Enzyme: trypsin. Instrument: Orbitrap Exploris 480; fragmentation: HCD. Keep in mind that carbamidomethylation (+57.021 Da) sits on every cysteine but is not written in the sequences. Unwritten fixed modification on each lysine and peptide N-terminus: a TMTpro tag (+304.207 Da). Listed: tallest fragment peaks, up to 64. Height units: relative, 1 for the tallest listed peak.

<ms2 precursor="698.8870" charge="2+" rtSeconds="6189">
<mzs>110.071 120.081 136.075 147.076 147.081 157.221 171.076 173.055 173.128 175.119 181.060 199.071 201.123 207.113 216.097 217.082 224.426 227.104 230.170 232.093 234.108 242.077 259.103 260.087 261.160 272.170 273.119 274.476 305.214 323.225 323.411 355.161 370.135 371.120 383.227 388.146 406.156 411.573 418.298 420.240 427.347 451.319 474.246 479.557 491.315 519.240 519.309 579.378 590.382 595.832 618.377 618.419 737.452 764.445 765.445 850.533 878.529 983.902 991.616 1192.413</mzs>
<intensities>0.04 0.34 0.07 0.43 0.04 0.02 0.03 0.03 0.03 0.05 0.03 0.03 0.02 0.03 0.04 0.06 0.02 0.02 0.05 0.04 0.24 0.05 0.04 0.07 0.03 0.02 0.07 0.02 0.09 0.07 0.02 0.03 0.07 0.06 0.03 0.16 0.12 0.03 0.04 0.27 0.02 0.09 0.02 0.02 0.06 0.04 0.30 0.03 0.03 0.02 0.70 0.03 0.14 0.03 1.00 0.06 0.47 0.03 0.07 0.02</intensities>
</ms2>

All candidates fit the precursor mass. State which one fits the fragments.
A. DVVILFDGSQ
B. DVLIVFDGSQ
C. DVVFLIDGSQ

The answer is C. b and y ions with a match: 7 for A, 6 for B and 10 for C.

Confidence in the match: near certain
Ion assignments:
- y1, 147.08
- y2, 234.11
- y4, 406.16
- y5, 519.24
- b1, 420.24
- b2, 519.31
- b3, 618.38
- b4, 765.45
- b5, 878.53
- b6, 991.62
- y2-H2O, 216.10
- y2-NH3, 217.08
- y3-H2O, 273.12
- y4-H2O, 388.15
- a2, 491.32
- a3, 590.38
- a4, 737.45
- a5, 850.53
- internal-DG, 173.06
- internal-DGS-H2O, 242.08
- internal-DGS, 260.09
- internal-FL, 261.16
- Imm-F, 120.08
- intact tag, 305.21